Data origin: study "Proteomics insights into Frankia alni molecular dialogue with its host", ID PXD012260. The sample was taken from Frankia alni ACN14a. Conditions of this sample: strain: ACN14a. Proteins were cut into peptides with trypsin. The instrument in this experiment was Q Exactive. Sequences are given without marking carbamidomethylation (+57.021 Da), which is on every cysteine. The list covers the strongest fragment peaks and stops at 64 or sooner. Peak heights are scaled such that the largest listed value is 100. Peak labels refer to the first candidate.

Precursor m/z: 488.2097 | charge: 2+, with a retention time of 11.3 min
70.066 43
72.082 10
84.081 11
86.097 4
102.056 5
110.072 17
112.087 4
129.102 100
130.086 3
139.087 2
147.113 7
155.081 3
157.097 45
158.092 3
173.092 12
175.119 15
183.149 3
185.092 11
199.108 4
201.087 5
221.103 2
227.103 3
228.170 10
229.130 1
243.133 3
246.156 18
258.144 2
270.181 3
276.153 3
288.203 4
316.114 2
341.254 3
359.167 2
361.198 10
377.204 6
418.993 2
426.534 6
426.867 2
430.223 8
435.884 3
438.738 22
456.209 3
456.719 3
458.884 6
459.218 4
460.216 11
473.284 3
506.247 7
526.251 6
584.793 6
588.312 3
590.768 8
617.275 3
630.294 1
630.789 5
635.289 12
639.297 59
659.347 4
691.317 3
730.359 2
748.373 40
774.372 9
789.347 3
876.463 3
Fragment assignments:
y1 +R	175.12
y2 +W	361.20
y6	691.32
y1-NH3	158.09
y5-NH3	617.28
b2-CH4SO	221.10
precursor-CH4SO++	456.21
imm H	110.07
imm R-NH3	112.09
Match: HM(ox)GASDWR
How sure: highly likely
PTMs: oxidation on M2
Formula: C40H58N14O13S
Mass error: +2.0 ppm
Bonds covered: 3 of 7
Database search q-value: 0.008
Protein match: Uncharacterized protein (FRAAL5893, Q0RDF1)
Organism: Frankia alni
Neutral mass: 974.405 Da
Looks chimeric with: VKIEETEK, charge 2, m/z 488.27; its peaks: y1 147.11, b2 228.17, y2 276.15, b3 341.25, y3 377.20, y4 506.25, y5 635.29, y6 748.37, y7 876.46